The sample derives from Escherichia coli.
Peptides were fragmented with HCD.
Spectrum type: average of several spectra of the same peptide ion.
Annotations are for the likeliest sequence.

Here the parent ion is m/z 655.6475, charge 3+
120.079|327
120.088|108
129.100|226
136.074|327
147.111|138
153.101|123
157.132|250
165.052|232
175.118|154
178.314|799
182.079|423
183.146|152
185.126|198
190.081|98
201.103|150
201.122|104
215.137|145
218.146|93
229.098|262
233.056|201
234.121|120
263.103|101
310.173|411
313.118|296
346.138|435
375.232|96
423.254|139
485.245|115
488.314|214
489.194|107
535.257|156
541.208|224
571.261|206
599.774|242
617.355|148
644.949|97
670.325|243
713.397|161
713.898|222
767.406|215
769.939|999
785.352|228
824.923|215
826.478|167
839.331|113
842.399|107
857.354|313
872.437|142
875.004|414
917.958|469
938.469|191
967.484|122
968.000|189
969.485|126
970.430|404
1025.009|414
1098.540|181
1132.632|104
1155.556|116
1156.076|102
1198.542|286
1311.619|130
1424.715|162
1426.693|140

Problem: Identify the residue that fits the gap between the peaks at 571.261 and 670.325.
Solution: The residue mass of valine (V) is 99.068, which matches the gap of 99.064.

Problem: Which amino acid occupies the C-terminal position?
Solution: Tyrosine [Y].

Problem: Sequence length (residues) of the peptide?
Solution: The peptide has 17 residues.

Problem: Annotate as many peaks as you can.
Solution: 182.079 (y1), 970.430 (b9), 136.074 (imm(Y)), 313.118 (y2), 1198.542 (b11), 670.325 (b6), 599.774 (b11++), 785.352 (b7), 541.208 (y4), 571.261 (b5), 1424.715 (b13), 535.257 (b10++), 1311.619 (b12)

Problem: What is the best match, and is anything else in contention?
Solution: DRPMAVN(+0.98)GQVEILPMMY
Conf.: 0.99
Competing matches: nothing close

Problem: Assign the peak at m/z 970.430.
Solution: It is b9 at m/z 970.430: the first 9 residues (DRPMAVNGQ), charge 1+.